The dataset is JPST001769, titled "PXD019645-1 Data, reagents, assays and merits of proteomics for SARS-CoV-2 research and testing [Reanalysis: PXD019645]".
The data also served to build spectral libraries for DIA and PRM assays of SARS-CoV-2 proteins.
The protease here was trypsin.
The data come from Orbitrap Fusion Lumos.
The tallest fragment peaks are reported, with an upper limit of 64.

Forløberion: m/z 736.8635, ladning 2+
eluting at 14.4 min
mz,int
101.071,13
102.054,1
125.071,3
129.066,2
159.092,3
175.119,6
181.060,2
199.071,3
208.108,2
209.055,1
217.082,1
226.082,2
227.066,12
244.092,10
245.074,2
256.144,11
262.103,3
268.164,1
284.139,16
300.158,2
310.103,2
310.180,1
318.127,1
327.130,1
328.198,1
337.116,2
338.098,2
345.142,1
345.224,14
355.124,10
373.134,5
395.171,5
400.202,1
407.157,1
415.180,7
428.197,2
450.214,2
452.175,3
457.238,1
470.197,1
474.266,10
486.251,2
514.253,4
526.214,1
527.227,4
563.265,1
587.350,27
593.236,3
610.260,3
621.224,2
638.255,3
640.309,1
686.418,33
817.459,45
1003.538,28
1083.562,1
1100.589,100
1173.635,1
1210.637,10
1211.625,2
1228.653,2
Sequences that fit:
#1 EDQPWMVIEGIR, 0.99
PTMs: none | Chemical formula: C65H101N17O20S | Calculated monoisotopic mass: 1471.7129 Da | Cleavages seen: 9 of 11 | Order taken from the database: E1-D2, G10-I11
Fragment assignments: 101.071 [immonium Q]; 102.054 [a1]; 159.092 [immonium W]; 175.119 [y1]; 217.082 [a2]; 227.066 [b2-18]; 244.092 [int(DQ)]; 245.074 [b2]; 256.144 [int(PW-28)]; 284.139 [int(PW)]; 318.127 [int(WM)]; 328.198 [y3-17]; 345.142 [a3]; 345.224 [y3]; 355.124 [b3-18]; 373.134 [b3]; 415.180 [int(PWM)]; 452.175 [b4-18]; 457.238 [y4-17]; 474.266 [y4]; 527.227 [int(DQPW)]; 587.350 [y5]; 638.255 [b5-18]; 686.418 [y6]; 817.459 [y7]; 1003.538 [y8]; 1083.562 [y9-17]; 1100.589 [y9]; 1210.637 [y10-18]; 1211.625 [y10-17]; 1228.653 [y10]